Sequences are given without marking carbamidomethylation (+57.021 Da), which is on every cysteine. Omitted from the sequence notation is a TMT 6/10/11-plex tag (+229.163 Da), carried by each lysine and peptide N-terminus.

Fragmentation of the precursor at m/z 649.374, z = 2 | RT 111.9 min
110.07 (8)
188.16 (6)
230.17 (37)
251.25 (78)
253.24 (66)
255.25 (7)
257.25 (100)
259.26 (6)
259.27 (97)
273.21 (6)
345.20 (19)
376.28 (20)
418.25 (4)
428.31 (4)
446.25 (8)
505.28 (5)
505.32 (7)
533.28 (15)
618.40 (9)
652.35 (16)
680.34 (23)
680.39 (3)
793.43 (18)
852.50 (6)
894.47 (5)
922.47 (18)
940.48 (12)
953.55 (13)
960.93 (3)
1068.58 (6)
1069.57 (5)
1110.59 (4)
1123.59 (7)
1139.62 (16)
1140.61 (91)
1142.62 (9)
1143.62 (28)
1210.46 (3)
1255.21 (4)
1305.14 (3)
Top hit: DTSFLEK (99%)
Calculated mass: 1296.7331 Da; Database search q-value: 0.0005; Measured neutral mass: 1296.733 Da; Order taken from the database: none
Fragment assignments:
230.17: cleaved tag
345.20: b1
376.28: y1
418.25: a2
446.25: b2
505.28: a3
505.32: y2
533.28: b3
618.40: y3
652.35: a4
680.34: b4
793.43: b5
852.50: y5
894.47: a6
922.47: b6
953.55: y6

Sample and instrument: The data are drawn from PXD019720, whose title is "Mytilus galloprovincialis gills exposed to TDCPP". Sample species: Mytilus galloprovincialis. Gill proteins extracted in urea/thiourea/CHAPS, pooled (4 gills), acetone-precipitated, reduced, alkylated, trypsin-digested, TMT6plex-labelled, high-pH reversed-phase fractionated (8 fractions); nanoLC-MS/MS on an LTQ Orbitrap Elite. Digestion of the proteins employed trypsin. Instrument = LTQ Orbitrap Elite.